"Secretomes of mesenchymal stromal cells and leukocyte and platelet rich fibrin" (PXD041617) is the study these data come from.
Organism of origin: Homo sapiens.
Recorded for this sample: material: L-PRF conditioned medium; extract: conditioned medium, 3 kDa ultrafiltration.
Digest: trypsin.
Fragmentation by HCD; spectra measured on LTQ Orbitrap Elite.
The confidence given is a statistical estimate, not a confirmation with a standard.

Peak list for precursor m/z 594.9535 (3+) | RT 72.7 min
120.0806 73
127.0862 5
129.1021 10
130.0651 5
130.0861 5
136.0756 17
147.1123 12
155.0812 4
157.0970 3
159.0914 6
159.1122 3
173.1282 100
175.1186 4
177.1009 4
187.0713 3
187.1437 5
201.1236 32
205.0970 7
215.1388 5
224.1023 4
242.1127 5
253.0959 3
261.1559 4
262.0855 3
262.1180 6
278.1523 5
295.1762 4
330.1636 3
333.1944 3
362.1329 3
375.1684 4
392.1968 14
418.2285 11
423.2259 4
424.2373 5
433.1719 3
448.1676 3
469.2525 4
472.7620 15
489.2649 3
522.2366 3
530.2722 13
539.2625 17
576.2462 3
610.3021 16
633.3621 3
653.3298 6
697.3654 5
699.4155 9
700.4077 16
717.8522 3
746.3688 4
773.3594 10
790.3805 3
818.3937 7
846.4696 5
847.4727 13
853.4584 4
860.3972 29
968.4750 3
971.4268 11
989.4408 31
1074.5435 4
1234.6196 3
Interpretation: FGSGEADC(+57.02)GLRPLFEK (98%)
Theoretical neutral mass: 1781.8407 Da
Precursor mass error: -1.1 ppm
Share of listed intensity explained: 22%
Backbone bonds with an ion: 9 of 15
From protein: Prothrombin (F2, P00734)
Stretches of unproven order: D7-R11, P12-L13, F14-E15
Explained peaks: 147.1123 y1 | 423.2259 y3 | 633.3621 y5 | 1234.6196 y10 | 653.3298 y11++ | 717.8522 y12++ | 746.3688 y13++ | 818.3937 y15++ | 205.0970 b2 | 129.1021 y1-H2O | 130.0861 y1-NH3 | 177.1009 a2 | 120.0806 imm F